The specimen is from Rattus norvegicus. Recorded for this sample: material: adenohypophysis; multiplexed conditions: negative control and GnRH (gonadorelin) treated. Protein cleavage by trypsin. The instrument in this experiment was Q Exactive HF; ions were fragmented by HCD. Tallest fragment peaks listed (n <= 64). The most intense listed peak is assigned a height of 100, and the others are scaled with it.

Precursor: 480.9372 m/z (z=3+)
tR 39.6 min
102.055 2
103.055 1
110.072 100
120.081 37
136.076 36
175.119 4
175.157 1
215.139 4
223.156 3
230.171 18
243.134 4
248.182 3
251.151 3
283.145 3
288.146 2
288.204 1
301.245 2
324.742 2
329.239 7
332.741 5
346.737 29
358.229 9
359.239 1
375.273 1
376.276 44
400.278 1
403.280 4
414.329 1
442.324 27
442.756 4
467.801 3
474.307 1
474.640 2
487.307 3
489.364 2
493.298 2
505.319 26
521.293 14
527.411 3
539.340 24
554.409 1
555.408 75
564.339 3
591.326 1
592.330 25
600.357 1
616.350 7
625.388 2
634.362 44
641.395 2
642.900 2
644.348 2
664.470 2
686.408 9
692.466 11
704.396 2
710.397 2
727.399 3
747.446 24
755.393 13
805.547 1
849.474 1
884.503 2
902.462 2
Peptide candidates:
- (+229.16)-QYAYFYK(+229.16) [99%]
Elemental formula: C66[13C]8H103N11[15N]2O16 | Calculated monoisotopic mass: 1439.7855 Da | Precursor mass error: +3.0 ppm | Explained intensity: 35% | Bonds covered: 6 of 6 | Species: Rattus norvegicus | Order not shown by the fragments: none
Identified fragments: 376.276 -> y1 | 120.081 -> imm F | 136.076 -> imm Y | 592.330 -> b3 | 539.340 -> y2 | 230.171 -> whole tag | 521.293 -> b2 | 755.393 -> b4 | 358.229 -> b1 | 686.408 -> y3 | 727.399 -> a4 | 564.339 -> a3 | 493.298 -> a2 | 902.462 -> b5 | 849.474 -> y4
Looks chimeric with: (+229.16)-VLLHLEEK(+229.16) (3+, m/z 480.31): 442.324 -> b2 | 505.319 -> y2 | 555.408 -> b3 | 634.362 -> y3 | 692.466 -> b4 | 747.446 -> y4 | 805.547 -> b5 | 884.503 -> y5